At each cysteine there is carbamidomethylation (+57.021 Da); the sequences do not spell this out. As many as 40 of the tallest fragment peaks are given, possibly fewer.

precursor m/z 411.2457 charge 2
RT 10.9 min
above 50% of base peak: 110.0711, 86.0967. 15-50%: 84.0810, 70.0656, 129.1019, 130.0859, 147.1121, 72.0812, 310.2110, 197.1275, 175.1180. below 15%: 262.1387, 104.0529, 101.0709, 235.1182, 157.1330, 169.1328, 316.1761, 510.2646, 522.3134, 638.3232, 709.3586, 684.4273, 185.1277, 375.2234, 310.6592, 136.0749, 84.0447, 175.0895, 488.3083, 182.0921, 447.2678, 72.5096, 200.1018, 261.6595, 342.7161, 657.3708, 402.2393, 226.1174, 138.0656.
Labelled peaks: y_1+ +K = 147.1121, y_2+ +D = 262.1387, y_3+ +I = 375.2234, y_4+ +L = 488.3083, y_6+ +PV = 684.4273, y_6++ = 342.7161, b_2+ +HP = 235.1182, b_4+ +VL = 447.2678, y_1-H2O+ = 129.1019, y_1-NH3+ = 130.0859, b_3-H2O+ = 316.1761, b_6-H2O+ = 657.3708, p-H2O++ = 402.2393, int. PV-CO = 169.1328, int. PV = 197.1275, int. PVL = 310.2110, imm. P = 70.0656, imm. V = 72.0812, imm. K-NH3 = 84.0810, imm. L/I = 86.0967, imm. H = 110.0711
First choice: HPVLIDK
Probability: 99%
Mods: none
Calculated mass: 820.4807 Da
Precursor mass error: -4.7 ppm
Cleavages seen: 6 of 6
Source protein: Carbamoyl phosphate synthase large chain (carB, A0A0K2GFT3)
Species: Nitrospira moscoviensis
Precursor neutral mass: 820.477 Da
Order not fixed by the main ion series: none

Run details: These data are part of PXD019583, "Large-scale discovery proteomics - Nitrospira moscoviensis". The sample analysed here came from Nitrospira moscoviensis. Experimental condition: run type: fraction series; strain: M-1; genome: NZ_CP011801.1; material: cells; medium: NOB mineral salts medium with nitrite; setting: membrane bioreactor, steady state; extract: soluble protein fraction, high pH reversed-phase fractionated; fraction: high pH fraction 3. Proteins were proteolysed with trypsin. Mass spectrometer used: Q Exactive.